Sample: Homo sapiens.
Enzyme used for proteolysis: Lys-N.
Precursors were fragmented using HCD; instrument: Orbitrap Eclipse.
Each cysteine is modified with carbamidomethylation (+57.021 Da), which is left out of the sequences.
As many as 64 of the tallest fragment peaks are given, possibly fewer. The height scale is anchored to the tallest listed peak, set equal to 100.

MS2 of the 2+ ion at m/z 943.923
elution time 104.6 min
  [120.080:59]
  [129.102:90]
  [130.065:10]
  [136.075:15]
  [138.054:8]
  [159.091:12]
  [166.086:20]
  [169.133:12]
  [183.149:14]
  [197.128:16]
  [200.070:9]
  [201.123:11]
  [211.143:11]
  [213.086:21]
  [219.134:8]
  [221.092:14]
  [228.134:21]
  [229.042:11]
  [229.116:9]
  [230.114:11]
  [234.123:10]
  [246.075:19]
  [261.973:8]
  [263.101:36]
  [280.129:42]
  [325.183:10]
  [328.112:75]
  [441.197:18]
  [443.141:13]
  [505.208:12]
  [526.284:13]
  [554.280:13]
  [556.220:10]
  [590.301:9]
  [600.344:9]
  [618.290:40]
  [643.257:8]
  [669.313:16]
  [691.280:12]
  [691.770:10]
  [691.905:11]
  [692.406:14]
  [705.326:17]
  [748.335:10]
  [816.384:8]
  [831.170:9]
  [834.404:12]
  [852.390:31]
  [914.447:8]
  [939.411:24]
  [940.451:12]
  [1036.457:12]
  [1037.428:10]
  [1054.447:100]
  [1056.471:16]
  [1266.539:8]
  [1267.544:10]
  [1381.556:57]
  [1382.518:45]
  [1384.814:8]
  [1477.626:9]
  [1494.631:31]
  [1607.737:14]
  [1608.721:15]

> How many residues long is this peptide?
Peptide length = 16 residues.

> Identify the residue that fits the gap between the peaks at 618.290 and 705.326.
Delta = 87.036; match: serine (S) (residue mass 87.032).

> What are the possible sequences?
1) KTCDISFSDPDDLLNF | 0.99

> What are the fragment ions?
120.080 -> Imm-F, 166.086 -> y1, 201.123 -> internal IS, 213.086 -> internal DP, 228.134 -> internal LN, 229.116 -> internal DI, 263.101 -> y2-NH3, 280.129 -> y2, 328.112 -> internal DPD, 441.197 -> internal PDDL, 443.141 -> internal DPDD, 505.208 -> b4, 554.280 -> internal PDDLL, 618.290 -> b5, 691.280 -> b12++, 705.326 -> b6, 816.384 -> y7-NH3, 852.390 -> b7, 939.411 -> b8, 1037.428 -> b9-NH3, 1054.447 -> b9, 1266.539 -> b11, 1267.544 -> b11 13C, 1381.556 -> b12, 1477.626 -> b13-NH3, 1494.631 -> b13, 1607.737 -> b14

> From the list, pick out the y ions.
y1 and y2.

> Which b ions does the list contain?
b4, b5, b6, b7, b8, b9, b11, b12, b13 and b14.

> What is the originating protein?
NEDD8-conjugating enzyme Ubc12 (UBE2M, P61081), residues 45 to 60.